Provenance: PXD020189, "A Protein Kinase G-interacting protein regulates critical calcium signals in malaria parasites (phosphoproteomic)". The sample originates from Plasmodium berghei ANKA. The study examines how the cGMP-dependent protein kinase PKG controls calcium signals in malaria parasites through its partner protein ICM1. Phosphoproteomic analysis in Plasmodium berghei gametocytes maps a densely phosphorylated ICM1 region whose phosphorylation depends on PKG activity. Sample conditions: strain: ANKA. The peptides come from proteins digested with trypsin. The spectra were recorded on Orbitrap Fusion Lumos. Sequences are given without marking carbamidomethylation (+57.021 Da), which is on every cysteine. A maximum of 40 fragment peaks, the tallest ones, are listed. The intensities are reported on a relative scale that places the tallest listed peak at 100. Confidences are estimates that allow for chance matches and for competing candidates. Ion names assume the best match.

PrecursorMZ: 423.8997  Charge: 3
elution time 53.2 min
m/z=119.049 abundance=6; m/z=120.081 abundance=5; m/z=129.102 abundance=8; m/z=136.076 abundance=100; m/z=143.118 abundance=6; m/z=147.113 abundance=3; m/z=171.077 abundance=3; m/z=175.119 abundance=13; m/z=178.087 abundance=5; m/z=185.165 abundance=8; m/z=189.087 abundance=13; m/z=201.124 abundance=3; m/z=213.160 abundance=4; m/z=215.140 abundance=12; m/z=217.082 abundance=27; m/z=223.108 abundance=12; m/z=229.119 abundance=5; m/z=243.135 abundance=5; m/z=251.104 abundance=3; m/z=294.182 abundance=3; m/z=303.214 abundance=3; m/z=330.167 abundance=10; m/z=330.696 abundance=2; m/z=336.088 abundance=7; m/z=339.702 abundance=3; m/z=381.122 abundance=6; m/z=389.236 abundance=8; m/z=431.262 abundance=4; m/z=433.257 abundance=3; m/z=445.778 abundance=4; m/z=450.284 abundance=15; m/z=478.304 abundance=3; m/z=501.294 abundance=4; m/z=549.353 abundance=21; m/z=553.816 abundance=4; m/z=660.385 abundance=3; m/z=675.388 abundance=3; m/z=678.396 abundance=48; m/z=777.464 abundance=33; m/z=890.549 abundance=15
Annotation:
m/z 175.119: y1 +R
m/z 303.214: y2 +K
m/z 450.284: y3 +F
m/z 549.353: y4 +V
m/z 678.396: y5 +E
m/z 339.702: y5^2
m/z 777.464: y6 +V
m/z 389.236: y6^2
m/z 890.549: y7 +L
m/z 445.778: y7^2
m/z 553.816: y9^2 +SE
m/z 251.104: b2 +YS
m/z 433.257: y3-NH3
m/z 660.385: y5-H2O
m/z 330.696: y5-H2O^2
m/z 501.294: y8-H2O^2
m/z 223.108: a2
m/z 185.165: internal LV-CO
m/z 189.087: internal SE-CO
m/z 201.124: internal VE-CO
m/z 213.160: internal LV
m/z 215.140: internal EL-CO
m/z 217.082: internal SE
m/z 229.119: internal VE
m/z 243.135: internal EL
m/z 330.167: internal SEL
m/z 120.081: immonium F
m/z 136.076: immonium Y
Peptide: YSELVEVFKR
Confidence: 99%
Modifications: none | Molecular formula: C59H92N14O17 | Theoretical neutral mass: 1268.6765 Da | Error: +0.6 ppm | Explained intensity: 88% | Bond coverage: 9 of 9 | Source protein: Cytoadherence linked asexual protein, putative (PBANKA_1400600, A0A509APX9) | Species: Plasmodium berghei | Order not shown by the fragments: none